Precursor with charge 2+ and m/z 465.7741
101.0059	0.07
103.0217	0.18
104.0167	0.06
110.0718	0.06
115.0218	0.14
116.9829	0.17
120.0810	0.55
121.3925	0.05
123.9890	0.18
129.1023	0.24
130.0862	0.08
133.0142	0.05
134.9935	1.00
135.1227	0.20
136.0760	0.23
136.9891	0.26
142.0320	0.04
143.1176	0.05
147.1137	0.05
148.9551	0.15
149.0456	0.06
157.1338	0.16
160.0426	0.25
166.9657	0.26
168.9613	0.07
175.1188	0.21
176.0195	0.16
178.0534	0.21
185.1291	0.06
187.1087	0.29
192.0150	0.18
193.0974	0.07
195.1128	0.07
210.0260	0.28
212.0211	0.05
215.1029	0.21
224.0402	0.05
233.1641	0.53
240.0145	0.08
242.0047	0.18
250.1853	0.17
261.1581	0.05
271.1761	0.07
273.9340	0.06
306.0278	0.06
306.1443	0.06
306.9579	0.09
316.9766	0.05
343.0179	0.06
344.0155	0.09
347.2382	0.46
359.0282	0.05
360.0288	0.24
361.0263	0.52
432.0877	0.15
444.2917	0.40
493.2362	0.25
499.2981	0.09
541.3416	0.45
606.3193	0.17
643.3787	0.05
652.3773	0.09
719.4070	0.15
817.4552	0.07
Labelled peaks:
- immonium F, 120.0810
- y1-H2O+, 135.1227
- a2+, 233.1641
- y2+, 250.1853
- b2+, 261.1581
- y5++, 271.1761
- y3+, 347.2382
- y4+, 444.2917
- y5+, 541.3416
- y6-H2O+, 652.3773
- y7+, 817.4552
Putative IDs:
#1 IFEPPPPK[Label:13C(6)] [secure, 99%]
Chemical formula: C40[13C]6H69N9O11 | Error: +2.0 ppm | Matched intensity: 27% | Bond coverage: 6 of 7 | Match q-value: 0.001

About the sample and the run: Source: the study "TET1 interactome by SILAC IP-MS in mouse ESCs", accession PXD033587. Sampled organism(s): Mus musculus. Recorded for this sample: material: embryonic stem cells; silac mix: Tet1 FLAG IP (light) vs empty vector IP (heavy). Proteins were digested with trypsin. These are HCD spectra acquired on LTQ Orbitrap Velos.